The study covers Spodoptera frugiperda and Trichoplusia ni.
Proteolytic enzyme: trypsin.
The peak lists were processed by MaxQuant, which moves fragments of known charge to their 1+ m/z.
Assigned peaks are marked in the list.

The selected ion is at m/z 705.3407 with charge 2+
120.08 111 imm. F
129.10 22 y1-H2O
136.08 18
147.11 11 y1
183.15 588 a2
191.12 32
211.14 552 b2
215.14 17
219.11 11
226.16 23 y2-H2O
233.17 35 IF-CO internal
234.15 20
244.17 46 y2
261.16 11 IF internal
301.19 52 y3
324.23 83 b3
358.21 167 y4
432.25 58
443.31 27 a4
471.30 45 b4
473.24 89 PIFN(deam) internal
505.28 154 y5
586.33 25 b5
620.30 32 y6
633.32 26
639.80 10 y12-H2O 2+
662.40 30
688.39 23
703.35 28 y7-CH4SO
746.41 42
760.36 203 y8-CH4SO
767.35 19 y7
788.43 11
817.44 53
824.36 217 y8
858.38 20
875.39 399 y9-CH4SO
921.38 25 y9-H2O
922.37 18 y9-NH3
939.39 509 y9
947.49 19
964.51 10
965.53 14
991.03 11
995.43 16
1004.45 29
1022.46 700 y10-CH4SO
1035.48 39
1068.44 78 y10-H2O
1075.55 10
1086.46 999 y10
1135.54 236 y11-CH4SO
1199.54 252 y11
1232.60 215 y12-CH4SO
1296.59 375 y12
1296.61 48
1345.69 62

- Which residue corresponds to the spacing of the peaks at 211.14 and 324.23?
  The step is 113.09; leucine or isoleucine (L/I) has residue mass 113.08 and matches it.

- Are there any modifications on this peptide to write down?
  Yes. The peptide carries the following: deamidation on N5 and oxidation on M7.

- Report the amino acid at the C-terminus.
  K, that is, lysine.

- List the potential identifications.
  1. IPIFN(deam)GM(ox)DFGGPK (99%)

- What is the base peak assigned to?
  For m/z 1086.46, the assignment is y10: the last 10 residues (FNGMDFGGPK), charge 1+.

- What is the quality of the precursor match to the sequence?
  The mass error is -2.0 ppm, as the calculated m/z is 705.3421.

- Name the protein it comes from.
  RNA helicase (LOC113496527, A0A7E5VTW0, Trichoplusia ni), residues 26 to 38.